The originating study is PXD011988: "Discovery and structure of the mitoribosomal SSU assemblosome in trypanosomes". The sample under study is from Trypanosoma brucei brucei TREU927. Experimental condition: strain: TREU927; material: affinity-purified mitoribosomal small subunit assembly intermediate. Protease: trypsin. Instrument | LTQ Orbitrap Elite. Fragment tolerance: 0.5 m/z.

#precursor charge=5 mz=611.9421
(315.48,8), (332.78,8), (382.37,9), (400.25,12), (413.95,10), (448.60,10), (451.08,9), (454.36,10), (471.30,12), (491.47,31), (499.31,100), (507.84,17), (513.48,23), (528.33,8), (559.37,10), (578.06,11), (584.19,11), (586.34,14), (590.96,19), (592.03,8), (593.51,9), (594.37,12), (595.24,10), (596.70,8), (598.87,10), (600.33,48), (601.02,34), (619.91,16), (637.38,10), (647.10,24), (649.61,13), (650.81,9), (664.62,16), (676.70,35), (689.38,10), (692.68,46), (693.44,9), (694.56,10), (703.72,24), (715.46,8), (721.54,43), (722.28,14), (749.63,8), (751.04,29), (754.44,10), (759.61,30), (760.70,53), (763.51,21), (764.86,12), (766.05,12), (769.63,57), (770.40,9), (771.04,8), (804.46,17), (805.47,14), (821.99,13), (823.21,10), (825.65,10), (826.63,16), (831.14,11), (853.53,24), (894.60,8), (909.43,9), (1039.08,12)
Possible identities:
- IRPLLAVMSPVDILWLEALTQNSPHNK (prob. 0.90)
Chemical formula: C139H227N37O38S | Precursor error: +1.7 ppm | Explained intensity: 29% | Cleavages seen: 9 of 26 | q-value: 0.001 | From protein: Uncharacterized protein (Tb09.211.2430, Q38DR3) | Residues: 202-228 | Taxon: Trypanosoma brucei | Observed mass: 3054.674 Da
Marked peaks: 332.78 [b6^2+]; 382.37 [b7^2+]; 491.47 [b9^2+]; 593.51 [b5]; 647.10 [b12^2+]; 664.62 [b6]; 676.70 [y12^2+]; 692.68 [y18^3+]; 703.72 [b13^2+]; 721.54 [y19^3+]; 763.51 [b7]; 769.63 [y13^2+]; 894.60 [b8]